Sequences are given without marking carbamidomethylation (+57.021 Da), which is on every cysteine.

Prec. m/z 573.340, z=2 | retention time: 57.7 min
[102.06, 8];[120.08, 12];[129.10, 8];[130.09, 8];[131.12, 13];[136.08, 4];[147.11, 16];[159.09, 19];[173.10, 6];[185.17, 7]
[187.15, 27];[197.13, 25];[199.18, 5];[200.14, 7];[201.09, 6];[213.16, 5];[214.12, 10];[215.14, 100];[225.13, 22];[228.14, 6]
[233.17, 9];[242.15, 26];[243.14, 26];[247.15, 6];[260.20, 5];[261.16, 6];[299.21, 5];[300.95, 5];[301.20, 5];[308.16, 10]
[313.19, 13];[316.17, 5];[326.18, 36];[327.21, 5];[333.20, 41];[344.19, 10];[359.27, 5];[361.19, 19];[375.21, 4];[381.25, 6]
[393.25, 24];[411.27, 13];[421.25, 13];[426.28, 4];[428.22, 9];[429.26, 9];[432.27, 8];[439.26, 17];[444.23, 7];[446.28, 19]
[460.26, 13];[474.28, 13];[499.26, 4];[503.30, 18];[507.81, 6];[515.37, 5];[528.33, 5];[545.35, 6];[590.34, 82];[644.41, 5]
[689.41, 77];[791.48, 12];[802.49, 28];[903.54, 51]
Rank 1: ELTLVSGLWK
Probability: 0.99
Runners-up: -
PTMs: none
Calculated monoisotopic mass: 1144.6492 Da
Backbone bonds with an ion: 8 of 9
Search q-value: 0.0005
Measured neutral mass: 1144.665 Da
Stretches of unproven order: E1-L2
Labelled peaks: a1 = 102.06 | y1-H2O = 129.10 | y1-NH3 = 130.09 | y1 = 147.11 | imm W = 159.09 | int LV-CO = 185.17 | int LV = 213.16 | a2 = 215.14 | b2-H2O = 225.13 | b2 = 243.14 | y2-NH3 = 316.17 | b3-H2O = 326.18 | y2 = 333.20 | b3 = 344.19 | y3-NH3 = 429.26 | b4-H2O = 439.26 | int SGLW = 444.23 | y3 = 446.28 | y4 = 503.30 | y5 = 590.34 | y6 = 689.41 | y7 = 802.49 | y8 = 903.54

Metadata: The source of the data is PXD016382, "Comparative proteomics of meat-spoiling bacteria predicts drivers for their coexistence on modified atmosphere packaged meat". Conditions of this sample: material: bacterial cells; medium: meat simulation medium; time: exponential growth phase. The peptides come from proteins digested with trypsin. The instrument was Q Exactive HF-X, and the fragmentation method was HCD.